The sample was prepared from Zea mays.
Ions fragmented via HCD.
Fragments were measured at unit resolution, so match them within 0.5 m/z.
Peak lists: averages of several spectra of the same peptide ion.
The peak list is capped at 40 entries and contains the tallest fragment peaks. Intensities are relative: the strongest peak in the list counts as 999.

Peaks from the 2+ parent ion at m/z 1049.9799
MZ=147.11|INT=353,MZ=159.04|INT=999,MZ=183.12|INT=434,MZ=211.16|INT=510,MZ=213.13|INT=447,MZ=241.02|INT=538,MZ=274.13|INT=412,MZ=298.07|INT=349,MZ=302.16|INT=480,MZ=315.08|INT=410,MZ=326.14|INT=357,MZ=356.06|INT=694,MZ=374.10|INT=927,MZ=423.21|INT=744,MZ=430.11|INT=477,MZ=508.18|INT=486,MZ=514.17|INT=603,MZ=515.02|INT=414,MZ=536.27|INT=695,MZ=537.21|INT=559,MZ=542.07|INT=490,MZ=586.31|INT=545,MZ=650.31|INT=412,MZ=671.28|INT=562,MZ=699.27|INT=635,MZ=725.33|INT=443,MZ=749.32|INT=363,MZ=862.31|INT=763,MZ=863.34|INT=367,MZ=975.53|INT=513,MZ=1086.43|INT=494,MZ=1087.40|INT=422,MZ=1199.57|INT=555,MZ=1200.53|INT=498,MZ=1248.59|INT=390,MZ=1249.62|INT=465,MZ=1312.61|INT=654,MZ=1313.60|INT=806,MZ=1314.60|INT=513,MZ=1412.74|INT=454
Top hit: EEDWQVLLEM(+15.99)EEEYIK, good
Share of listed intensity explained: 35%; Cleavages seen: 6 of 15
Peaks accounted for: 147.11 = y1, 423.21 = y3, 1086.43 = y8, 1199.57 = y9, 1312.61 = y10, 374.10 = b3, 241.02 = b2-H2O, 356.06 = b3-H2O, 542.07 = b4-H2O, 159.04 = Imm-W, 1087.40 = y8 13C, 1200.53 = y9 13C